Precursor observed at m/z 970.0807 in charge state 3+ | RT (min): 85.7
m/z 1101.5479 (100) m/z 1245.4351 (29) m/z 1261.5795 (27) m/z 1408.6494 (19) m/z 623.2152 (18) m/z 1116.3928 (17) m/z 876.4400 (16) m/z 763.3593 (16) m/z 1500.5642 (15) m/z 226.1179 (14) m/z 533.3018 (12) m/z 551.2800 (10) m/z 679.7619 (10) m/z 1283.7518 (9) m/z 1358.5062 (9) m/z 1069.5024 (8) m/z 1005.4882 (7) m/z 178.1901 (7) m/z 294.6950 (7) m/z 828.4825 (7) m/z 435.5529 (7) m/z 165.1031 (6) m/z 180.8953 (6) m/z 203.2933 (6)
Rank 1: AMDNHSDSEEELAAFC[Carbamidomethyl]PQLDDSTVAR
Confidence: fairly high, 90%
Precursor mass error: -2.9 ppm
Bond coverage: 10 of 25
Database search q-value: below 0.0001
Taxon: Homo sapiens
Observed mass: 2907.220 Da
Peak annotations:
- 226.12: internal PQ
- 533.30: y5
- 551.28: y10²⁺
- 623.22: b11²⁺
- 679.76: b12²⁺
- 763.36: y7
- 876.44: y8
- 1069.50: y19²⁺
- 1101.55: y10
- 1116.39: b10
- 1245.44: b11
- 1261.58: y11
- 1358.51: b12
- 1408.65: y12
- 1500.56: b14

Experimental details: Source species: Homo sapiens. The peptides come from proteins digested with trypsin. Measured on Orbitrap Fusion Lumos.